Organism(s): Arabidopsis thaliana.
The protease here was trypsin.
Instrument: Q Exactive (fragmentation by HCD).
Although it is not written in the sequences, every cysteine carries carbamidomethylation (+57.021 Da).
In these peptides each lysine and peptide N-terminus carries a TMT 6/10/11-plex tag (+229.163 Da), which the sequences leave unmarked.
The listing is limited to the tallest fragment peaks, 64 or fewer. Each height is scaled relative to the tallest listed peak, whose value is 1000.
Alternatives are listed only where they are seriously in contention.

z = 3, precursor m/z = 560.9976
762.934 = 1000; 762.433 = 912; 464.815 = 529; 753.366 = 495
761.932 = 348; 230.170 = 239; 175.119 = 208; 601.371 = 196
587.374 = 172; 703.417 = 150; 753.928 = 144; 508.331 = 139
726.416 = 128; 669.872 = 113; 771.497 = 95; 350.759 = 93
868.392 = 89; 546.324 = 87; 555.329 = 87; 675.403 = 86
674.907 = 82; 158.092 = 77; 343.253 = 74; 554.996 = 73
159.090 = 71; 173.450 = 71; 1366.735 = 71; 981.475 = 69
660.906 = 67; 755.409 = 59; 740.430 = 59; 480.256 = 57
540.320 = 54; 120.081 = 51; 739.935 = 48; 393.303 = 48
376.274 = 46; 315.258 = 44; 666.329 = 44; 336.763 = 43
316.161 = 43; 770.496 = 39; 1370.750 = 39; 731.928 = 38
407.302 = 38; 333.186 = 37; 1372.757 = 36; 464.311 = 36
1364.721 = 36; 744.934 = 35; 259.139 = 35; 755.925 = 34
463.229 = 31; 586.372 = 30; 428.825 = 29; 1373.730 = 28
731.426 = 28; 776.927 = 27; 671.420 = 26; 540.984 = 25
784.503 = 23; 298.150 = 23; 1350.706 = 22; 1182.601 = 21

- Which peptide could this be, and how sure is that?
  LKIDSWFGTR [very high]

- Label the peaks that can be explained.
  120.08 is Imm-F, 158.09 is y1-NH3, 159.09 is Imm-W, 175.12 is y1, 230.17 is cleaved tag, 259.14 is y2-NH3, 315.26 is a1, 316.16 is y3-NH3, 333.19 is y3, 343.25 is b1, 350.76 is b2++, 407.30 is b3++, 463.23 is y4-NH3, 464.82 is b4++, 480.26 is y4, 508.33 is b5++, 555.00 is precursor-H2O+++, 555.33 is precursor-NH3+++, 586.37 is KID internal, 601.37 is b6++, 666.33 is y5, 669.87 is y9++, 674.91 is b7++, 675.40 is b7++ isotope, 703.42 is b8++, 744.93 is b9-H2O++, 753.37 is y6, 868.39 is y7, 981.48 is y8

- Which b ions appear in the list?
  b1, b2, b3, b4, b5, b6, b7 and b8.